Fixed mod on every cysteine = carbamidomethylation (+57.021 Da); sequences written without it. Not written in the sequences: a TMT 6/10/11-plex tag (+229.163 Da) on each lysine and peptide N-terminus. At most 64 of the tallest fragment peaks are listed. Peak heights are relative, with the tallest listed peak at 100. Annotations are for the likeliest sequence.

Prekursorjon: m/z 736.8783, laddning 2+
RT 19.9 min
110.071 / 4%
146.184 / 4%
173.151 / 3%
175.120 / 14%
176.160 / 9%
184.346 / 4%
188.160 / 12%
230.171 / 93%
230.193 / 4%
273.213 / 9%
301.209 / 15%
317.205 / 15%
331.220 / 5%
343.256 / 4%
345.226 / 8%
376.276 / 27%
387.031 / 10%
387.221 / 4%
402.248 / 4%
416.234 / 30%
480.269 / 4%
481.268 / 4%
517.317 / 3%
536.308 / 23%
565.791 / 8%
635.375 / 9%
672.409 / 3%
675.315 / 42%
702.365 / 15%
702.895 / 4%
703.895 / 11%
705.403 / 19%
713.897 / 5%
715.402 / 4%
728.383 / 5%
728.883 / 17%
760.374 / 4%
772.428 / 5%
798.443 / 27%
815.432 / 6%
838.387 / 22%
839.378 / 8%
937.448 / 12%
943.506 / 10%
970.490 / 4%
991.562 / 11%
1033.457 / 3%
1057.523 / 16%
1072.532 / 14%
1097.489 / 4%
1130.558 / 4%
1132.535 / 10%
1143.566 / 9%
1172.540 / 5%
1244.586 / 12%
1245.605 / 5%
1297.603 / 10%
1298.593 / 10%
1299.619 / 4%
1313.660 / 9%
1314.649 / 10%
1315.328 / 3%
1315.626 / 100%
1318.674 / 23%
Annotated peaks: y1 376.276 | y2 536.308 | y3 635.375 | y4 798.443 | y6 970.490 | y7 1057.523 | y8 1172.540 | b1 301.209 | b2 416.234 | b5 675.315 | b6 838.387 | b7 937.448 | b8 1097.489 | a1 273.213 | whole tag 230.171
Leading candidate: ADSGDYVCK
Assignment confidence: confident
Mods: only the fixed ones; Elemental formula: C57[13C]8H103N13[15N]2O21S; Calculated mass: 1471.7383 Da; Precursor mass error: +2.6 ppm; Intensity explained: 42%; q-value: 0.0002; Measured neutral mass: 1471.742 Da

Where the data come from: Sample species: Homo sapiens. Conditions of this sample: run type: fraction series; material: synovial tissue; mixed groups: rheumatoid arthritis pools and osteoarthritis pools; extract: high pH reversed-phase peptide fraction. Proteolysis: trypsin. Acquired on Q Exactive with HCD.